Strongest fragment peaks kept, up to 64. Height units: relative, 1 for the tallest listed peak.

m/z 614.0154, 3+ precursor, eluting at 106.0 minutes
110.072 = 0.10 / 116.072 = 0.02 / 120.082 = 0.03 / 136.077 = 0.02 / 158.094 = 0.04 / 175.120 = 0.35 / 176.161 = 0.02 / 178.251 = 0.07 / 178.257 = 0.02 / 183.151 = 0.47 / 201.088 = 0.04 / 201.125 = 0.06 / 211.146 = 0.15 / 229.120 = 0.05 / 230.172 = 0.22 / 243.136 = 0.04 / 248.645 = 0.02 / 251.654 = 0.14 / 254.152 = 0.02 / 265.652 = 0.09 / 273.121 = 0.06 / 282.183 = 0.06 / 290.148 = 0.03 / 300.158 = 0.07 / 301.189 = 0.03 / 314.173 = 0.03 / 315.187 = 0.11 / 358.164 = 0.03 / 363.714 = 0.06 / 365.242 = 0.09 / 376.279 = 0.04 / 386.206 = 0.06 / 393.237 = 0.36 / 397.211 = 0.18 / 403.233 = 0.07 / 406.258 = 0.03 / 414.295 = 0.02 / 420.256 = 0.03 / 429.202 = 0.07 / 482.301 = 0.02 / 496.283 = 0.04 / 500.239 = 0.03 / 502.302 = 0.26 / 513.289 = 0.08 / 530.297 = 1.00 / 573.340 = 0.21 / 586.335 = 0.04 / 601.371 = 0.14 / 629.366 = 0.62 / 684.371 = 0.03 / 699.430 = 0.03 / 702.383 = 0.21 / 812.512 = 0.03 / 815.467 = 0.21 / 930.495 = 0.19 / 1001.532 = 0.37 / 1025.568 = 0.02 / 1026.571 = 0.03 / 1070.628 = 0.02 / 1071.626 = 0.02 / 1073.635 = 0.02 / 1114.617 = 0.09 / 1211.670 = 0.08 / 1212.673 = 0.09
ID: [+229.1629]-YHVPIADIEAVLDR (confidence 99%)
Modified residues: a TMT 6/10/11-plex tag on the N-terminus; Molecular formula: C81[13C]4H135N20[15N]O24; Bonds covered: 13 of 13; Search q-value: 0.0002; Protein: Prokaryotic membrane lipoprotein lipid attachment site profile (Dhaf_4875, B8G0D3); Residues the ladder does not order: none
Peak identities: 530.297 b2, 629.366 b3, 183.151 internal-PI-CO, 1001.532 y9, 393.237 b1, 175.120 y1, 502.302 y4, 230.172 whole tag, 815.467 y7, 702.383 y6, 573.340 y5, 930.495 y8, 397.211 internal-PIAD, 211.146 internal-PI, 251.654 y4^2, 601.371 a3, 315.187 b3^2, 110.072 imm(H), 1212.673 y11 isotope, 365.242 a1, 1114.617 y10, 265.652 b2^2, 1211.670 y11, 513.289 b7^2, 403.233 y3, 429.202 internal-ADIE, 300.158 internal-IAD, 201.125 internal-DI-CO, 363.714 b4^2, 282.183 internal-PIA, 273.121 y2-NH3, 386.206 y3-NH3, 229.120 internal-DI, 158.094 y1-NH3, 201.088 internal-EA, 243.136 internal-IE, 290.148 y2, 684.371 y6-H2O, 420.256 b5^2, 314.173 internal-IEA, 358.164 internal-DIE, 1026.571 b7 isotope, 1025.568 b7, 136.077 imm(Y)

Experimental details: Origin (species): Desulfitobacterium hafniense DCB-2. Conditions of this sample: strain: DCB-2; material: cells; extract: OFF-Gel peptide fraction; fraction: 02. Proteins were proteolysed with trypsin. The mass spectrometer used was Orbitrap Fusion Lumos, with HCD as the fragmentation method.